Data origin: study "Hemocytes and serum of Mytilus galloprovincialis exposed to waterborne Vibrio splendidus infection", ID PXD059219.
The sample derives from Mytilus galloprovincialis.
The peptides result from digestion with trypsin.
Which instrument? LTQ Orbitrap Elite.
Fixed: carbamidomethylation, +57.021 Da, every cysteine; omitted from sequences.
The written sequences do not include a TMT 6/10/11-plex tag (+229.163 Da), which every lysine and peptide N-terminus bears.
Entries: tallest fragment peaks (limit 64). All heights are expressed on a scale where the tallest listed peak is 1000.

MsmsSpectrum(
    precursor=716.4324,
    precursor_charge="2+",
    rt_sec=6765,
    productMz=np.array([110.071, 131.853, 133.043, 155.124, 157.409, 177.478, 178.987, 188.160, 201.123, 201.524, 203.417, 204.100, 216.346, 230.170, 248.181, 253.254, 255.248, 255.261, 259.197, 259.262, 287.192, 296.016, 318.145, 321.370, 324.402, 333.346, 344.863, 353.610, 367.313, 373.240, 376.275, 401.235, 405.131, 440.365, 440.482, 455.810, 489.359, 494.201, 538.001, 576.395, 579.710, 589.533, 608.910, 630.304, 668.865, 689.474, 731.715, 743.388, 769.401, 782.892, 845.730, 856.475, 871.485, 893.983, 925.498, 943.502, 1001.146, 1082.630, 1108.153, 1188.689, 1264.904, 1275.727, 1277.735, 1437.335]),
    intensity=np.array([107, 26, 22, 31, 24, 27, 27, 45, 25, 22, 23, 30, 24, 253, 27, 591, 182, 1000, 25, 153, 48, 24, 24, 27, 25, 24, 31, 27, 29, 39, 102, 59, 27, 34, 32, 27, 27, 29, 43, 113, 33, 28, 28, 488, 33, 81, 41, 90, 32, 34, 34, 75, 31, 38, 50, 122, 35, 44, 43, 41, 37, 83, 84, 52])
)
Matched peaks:
ion	m/z
y1	376.275
y2	489.359
y3	576.395
y4	689.474
b1	287.192
b2	401.235
b4	630.304
b5	743.388
b6	856.475
b7	943.502
b7-H2O	925.498
a1	259.197
a2	373.240
cleaved tag	230.170
Ranked matches:
- GNNDILSLK [near certain]
PTMs: only the fixed ones
Calculated mass: 1430.8499 Da
Explained intensity: 31%
Cleavages seen: 7 of 8
Protein: Laminin, beta 1 (MGAL_10B068290, A0A8B6D042)
Order taken from the database: N3-D4